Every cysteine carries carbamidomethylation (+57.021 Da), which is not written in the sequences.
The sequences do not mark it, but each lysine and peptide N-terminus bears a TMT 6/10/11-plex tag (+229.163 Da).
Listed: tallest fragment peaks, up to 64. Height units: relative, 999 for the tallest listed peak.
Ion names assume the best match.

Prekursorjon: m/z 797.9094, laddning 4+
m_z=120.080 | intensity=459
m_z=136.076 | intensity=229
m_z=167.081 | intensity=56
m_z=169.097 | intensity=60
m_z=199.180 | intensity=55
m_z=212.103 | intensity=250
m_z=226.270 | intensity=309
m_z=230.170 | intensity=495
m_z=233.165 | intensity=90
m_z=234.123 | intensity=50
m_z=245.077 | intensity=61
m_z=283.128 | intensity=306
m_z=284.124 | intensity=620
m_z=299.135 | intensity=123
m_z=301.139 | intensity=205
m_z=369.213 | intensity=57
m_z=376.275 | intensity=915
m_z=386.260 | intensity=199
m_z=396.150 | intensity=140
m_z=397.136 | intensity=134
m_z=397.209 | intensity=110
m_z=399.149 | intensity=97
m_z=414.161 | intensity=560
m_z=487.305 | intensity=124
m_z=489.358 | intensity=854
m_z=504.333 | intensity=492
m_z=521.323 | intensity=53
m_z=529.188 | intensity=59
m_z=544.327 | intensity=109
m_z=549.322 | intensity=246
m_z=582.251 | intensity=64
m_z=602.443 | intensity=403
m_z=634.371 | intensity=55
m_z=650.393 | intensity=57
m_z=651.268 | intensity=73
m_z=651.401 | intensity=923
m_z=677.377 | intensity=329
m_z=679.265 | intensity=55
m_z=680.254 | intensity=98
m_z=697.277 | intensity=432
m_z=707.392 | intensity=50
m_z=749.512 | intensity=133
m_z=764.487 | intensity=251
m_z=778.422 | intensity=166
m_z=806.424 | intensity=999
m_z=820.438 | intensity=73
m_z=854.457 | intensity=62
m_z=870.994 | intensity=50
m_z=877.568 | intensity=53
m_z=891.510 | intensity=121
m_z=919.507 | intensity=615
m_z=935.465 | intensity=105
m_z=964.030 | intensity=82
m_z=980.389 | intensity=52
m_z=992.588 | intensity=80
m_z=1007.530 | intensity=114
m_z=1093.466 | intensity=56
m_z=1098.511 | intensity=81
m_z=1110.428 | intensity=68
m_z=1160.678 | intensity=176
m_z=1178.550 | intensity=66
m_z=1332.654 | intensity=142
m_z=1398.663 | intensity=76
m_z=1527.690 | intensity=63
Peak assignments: {"Imm-F": 120.080, "Imm-Y": 136.076, "int. PA": 169.097, "int. PN": 212.103, "tag ion": 230.170, "int. DPA": 284.124, "int. PNS": 299.135, "y1+": 376.275, "b2+": 386.260, "int. PADL": 397.209, "int. DPAD": 399.149, "int. PNSD": 414.161, "y2-NH3+": 487.305, "y2+": 504.333, "a3+": 521.323, "b3+": 549.322, "int. PNSDPA": 582.251, "y3-NH3+": 634.371, "y3+": 651.401, "b4+": 677.377, "y4+": 764.487, "y12-H2O++": 778.422, "b5+": 806.424, "y5+": 877.568, "a6+": 891.510, "b6+": 919.507, "y6+": 992.588, "y8+": 1160.678, "b10+": 1332.654}
Top hit: GVYQELPNSDPADPNSDPADLIFQK (99%)
Calculated monoisotopic mass: 3187.6079 Da
Share of listed intensity explained: 66%
Bonds covered: 13 of 24
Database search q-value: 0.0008
Protein's organism: Homo sapiens
Neutral mass: 3187.608 Da

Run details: Material from Homo sapiens was analysed. The sample: strain: SaOS-2; material: osteosarcoma cells; tmt mix: MST4 overexpression and empty vector control, three replicates each. The proteins underwent trypsin digestion. Fragmentation: HCD; instrument: Orbitrap Fusion.